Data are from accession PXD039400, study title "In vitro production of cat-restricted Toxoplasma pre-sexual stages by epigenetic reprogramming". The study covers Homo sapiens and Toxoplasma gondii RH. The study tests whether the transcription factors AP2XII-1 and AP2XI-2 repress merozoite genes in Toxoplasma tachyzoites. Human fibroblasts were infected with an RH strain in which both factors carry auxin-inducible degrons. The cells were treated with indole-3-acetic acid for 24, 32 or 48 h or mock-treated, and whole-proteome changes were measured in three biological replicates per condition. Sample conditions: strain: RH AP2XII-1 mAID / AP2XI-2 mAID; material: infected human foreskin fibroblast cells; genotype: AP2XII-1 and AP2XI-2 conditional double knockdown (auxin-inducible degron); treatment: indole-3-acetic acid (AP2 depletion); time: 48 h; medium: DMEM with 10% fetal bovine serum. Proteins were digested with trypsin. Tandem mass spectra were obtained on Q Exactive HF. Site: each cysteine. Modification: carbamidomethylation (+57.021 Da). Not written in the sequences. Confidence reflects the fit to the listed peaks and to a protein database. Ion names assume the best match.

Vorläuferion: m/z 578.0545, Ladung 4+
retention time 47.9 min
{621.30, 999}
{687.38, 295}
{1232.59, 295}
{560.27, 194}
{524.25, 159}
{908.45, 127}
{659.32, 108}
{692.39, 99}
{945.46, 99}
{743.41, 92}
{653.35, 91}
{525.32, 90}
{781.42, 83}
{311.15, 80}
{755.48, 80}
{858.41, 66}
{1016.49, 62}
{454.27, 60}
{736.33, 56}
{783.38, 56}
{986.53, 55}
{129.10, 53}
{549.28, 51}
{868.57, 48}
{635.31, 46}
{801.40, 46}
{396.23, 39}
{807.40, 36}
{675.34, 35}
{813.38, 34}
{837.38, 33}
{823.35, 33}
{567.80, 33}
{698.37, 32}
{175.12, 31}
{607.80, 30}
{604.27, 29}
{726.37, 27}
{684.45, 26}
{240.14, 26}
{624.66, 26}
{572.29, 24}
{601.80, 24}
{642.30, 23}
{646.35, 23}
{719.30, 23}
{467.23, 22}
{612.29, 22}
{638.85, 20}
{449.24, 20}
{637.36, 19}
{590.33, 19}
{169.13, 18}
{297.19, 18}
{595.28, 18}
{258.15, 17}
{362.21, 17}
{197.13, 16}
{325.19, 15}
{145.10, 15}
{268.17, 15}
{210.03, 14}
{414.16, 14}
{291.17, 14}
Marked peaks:
  175.12 y1 +R
  467.23 y3 +YE
  524.25 y4 +G
  621.30 y5 +P
  311.15 y5(2+)
  736.33 y6 +D
  837.38 y7 +T
  1232.59 y11
  258.15 b2 +KE
  454.27 b4 +PV
  653.35 b6 +AQ
  781.42 b7 +Q
  637.36 b12(2+)
  604.27 y5-NH3
  719.30 y6-NH3
  607.80 y11-H2O(2+)
  240.14 b2-H2O
  692.39 b13-H2O(2+)
  169.13 internal PV-CO
  197.13 internal PV
  297.19 internal PAK
  325.19 internal PVQ
  396.23 internal PVAQ
Leading candidate: KEPVAQQPAKPVQATDPGYER
Confidence: almost certain
Calculated monoisotopic mass: 2308.1812 Da; Precursor error: +3.3 ppm; Protein: Replication factor C subunit 1 (BN1205_062100, B9Q6N4); Measured neutral mass: 2308.189 Da; Residues whose order the peaks leave open: K1-E2, P3-V4, A5-Q6, P8-K10, P11-V12, Q13-A14, Y19-E20